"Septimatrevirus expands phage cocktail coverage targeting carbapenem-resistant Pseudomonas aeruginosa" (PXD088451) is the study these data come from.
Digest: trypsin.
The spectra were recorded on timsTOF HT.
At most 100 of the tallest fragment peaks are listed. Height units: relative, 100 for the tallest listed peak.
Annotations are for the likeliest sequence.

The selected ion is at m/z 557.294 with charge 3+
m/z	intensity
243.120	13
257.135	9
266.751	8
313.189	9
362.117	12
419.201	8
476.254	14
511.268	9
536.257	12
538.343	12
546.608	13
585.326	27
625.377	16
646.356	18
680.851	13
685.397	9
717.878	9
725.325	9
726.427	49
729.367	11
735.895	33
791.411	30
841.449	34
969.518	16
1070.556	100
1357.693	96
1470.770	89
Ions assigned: 538.343 (y4), 625.377 (y5 +S), 726.427 (y6 +T), 841.449 (y7 +D), 969.518 (y8 +Q), 1070.556 (y9 +T), 585.326 (y10²⁺ +V), 1357.693 (y12 +GM), 1470.770 (y13 +I), 735.895 (y13²⁺), 313.189 (b3 +AQI), 476.254 (y8-H2O²⁺), 791.411 (y14-NH3²⁺)
Possible peptides:
1. AQIGMVTQDTSLLHR, almost certain
Chemical formula: C70H120N22O23S | Share of listed intensity explained: 77% | Precursor neutral mass: 1668.860 Da | Order not fixed by the main ion series: A1-Q2, G4-M5, L12-R15